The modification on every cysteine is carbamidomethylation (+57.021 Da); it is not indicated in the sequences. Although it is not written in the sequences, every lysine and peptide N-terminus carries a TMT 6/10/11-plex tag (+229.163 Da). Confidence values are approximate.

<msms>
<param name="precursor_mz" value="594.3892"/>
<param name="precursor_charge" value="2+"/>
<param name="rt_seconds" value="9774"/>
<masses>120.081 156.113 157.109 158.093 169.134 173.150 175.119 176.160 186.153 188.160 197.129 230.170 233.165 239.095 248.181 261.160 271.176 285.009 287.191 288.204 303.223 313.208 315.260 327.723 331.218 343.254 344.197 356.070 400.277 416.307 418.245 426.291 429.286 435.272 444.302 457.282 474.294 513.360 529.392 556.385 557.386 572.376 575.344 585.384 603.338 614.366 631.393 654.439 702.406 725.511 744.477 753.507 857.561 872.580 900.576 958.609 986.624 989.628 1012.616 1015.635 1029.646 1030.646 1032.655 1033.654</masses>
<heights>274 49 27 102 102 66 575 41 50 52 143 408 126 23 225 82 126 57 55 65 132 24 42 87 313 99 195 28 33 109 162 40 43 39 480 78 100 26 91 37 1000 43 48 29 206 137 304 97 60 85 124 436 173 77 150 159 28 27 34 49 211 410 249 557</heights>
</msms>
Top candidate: TLLPVFLR
Conf.: high
Mods: only the fixed ones
Elemental formula: C55[13C]4H99N12[15N]O12
Theoretical neutral mass: 1186.7641 Da
Precursor mass error: -0.2 ppm
Share of listed intensity explained: 67%
Bonds covered: 7 of 7
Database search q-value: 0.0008
Source protein: NLR family member X1 (NLRX1, Q86UT6)
Residues: 744-751
Organism: Homo sapiens
Fragment assignments:
ion	m/z
F immonium	120.08
y1-H2O	157.11
y1-NH3	158.09
int PV-CO	169.13
y1	175.12
int PV	197.13
intact tag	230.17
int FL-CO	233.17
int FL	261.16
y2-NH3	271.18
y2	288.20
a1	303.22
b1	331.22
int PVF	344.20
a2	416.31
y3-NH3	418.25
b2-H2O	426.29
y7²⁺	429.29
y3	435.27
b2	444.30
int LPVF	457.28
a3	529.39
b3	557.39
parent-H2O²⁺	585.38
y5-NH3	614.37
y5	631.39
b4	654.44
a5	725.51
y6	744.48
b5	753.51
y7	857.56
a6	872.58
b6	900.58

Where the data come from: Organism of origin: Homo sapiens. The sample: material: lung tissue; clinical group: never-smoker lung adenocarcinoma without EGFR or ALK alteration; extract: tryptic peptides, high-pH reversed-phase fraction, global proteome; fraction: 10. Enzymatic digestion was performed using trypsin. Data were collected with HCD fragmentation on Q Exactive.